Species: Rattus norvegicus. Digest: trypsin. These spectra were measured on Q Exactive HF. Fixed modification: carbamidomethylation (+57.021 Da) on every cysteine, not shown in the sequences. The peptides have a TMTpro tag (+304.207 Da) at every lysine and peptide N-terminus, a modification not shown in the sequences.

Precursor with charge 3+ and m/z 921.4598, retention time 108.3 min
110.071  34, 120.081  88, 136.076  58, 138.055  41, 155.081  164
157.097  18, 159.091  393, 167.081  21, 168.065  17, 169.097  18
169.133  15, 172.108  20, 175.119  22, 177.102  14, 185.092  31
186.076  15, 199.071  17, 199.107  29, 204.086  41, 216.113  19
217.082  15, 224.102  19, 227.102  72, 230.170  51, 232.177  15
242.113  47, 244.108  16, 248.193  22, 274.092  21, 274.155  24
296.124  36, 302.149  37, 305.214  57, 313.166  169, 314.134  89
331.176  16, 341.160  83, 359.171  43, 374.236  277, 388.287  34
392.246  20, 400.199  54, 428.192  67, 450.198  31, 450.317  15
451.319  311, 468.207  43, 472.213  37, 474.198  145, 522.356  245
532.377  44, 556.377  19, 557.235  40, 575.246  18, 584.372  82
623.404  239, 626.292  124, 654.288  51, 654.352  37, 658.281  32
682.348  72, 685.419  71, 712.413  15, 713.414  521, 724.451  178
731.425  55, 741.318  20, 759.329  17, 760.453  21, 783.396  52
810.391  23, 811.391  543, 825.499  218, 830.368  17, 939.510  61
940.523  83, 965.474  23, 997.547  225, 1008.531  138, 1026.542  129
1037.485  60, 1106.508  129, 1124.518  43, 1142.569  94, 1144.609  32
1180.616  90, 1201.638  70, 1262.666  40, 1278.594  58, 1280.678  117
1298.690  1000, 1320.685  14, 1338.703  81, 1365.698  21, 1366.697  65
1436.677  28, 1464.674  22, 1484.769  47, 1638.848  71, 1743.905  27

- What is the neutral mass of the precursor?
  Take the m/z, subtract 1.00728, multiply what remains by 3, and you get 2761.358 Da.

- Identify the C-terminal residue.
  K (lysine).

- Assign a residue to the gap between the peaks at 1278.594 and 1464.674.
  The gap comes to 186.080. The residue that fits is tryptophan (W), residue mass 186.079.

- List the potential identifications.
  #1 S[Phospho]PLEPESPGWPGFGDTTTAK (near certain)

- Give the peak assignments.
  y(1) +K (451.319); y(2) +A (522.356); y(3) +T (623.404); y(4) +T (724.451); y(5) +T (825.499); y(6) +D (940.523); y(7) +G (997.547); y(8) +F (1144.609); y(9) +G (1201.638); y(10) +P (1298.690); y(11) +W (1484.769); y(13) +PG (1638.848); b(1) +S[Phospho] (472.213); b(3) +PL (682.348); b(4) +E (811.391); b(6) +PE (1037.485); b(7) +S (1124.518); b(9) +PG (1278.594); b(10) +W (1464.674); y(10)-H2O (1280.678); b(3)-H3PO4 (584.372); b(4)-H3PO4 (713.414); b(6)-H3PO4 (939.510); b(7)-H3PO4 (1026.542); b(7)-H2O (1106.508); b(9)-H3PO4 (1180.616); b(10)-H3PO4 (1366.697); a(3) (654.352); a(4) (783.396); a(10) (1436.677); internal PG (155.081); internal SP-CO (157.097); internal SP-H2O (167.081); internal SP (185.092); internal ES-H2O (199.071); internal EP-CO (199.107); internal GW-CO (216.113); internal ES (217.082); internal SPG-H2O (224.102); internal EP (227.102); internal SPG (242.113); internal GW (244.108); internal PES-H2O (296.124); internal PGF (302.149); internal PES (314.134); internal PGW (341.160); internal PGFG (359.171); internal SPGW (428.192); internal PESPG (468.207); internal PGFGD (474.198); internal PGFGDT (575.246); internal PESPGW (654.288); Imm-F (120.081); Imm-W (159.091); cleaved tag (305.214)

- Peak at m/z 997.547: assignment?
  Identity of m/z 997.547: y(7) - the last 7 residues (GDTTTAK), charge 1+.